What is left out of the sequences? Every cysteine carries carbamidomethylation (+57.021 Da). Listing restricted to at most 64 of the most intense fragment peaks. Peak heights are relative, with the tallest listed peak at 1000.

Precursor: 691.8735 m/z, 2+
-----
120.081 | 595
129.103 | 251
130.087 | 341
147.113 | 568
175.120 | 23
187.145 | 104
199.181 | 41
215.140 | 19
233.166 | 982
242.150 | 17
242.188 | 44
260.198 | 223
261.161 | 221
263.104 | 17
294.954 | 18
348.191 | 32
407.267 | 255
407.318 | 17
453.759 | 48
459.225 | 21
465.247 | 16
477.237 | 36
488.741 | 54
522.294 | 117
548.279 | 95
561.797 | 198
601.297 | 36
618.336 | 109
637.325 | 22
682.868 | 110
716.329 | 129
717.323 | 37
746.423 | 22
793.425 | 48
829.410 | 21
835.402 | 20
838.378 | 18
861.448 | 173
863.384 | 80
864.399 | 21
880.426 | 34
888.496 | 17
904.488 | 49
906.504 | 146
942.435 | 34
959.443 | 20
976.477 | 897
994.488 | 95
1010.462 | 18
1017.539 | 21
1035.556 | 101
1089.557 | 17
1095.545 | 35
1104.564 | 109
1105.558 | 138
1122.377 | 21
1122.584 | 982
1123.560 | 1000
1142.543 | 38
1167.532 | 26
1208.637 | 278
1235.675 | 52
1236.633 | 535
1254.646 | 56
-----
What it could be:
- FISELRDDFLK 99%
Modifications: none | Precursor mass error: +6.0 ppm | Explained intensity: 89% | Backbone bonds with an ion: 10 of 10 | From protein: Cytochrome P450 7B1 (CYP7B1, O75881) | Residues: 208-218 | Observed mass: 1381.732 Da
Peak assignments:
120.08  imm(F)
129.10  y1-18
130.09  y1-17
147.11  y1
233.17  a2
242.19  y2-18
260.20  y2
261.16  b2
263.10  internal DF
348.19  b3
407.27  y3
453.76  y7^2
459.23  b4-18
477.24  b4
488.74  b8^2
522.29  y4
561.80  y9^2
618.34  y10^2
637.33  y5
682.87  precursor-18^2
746.42  b6
793.43  y6
861.45  b7
888.50  y7-18
906.50  y7
959.44  b8-17
976.48  b8
1017.54  y8-18
1035.56  y8
1095.55  a9
1104.56  y9-18
1105.56  y9-17
1122.58  y9
1123.56  b9
1208.64  a10
1235.68  y10
1236.63  b10

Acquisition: Origin (species): Homo sapiens. The sample was digested using trypsin. The technique used to fragment the peptides was HCD.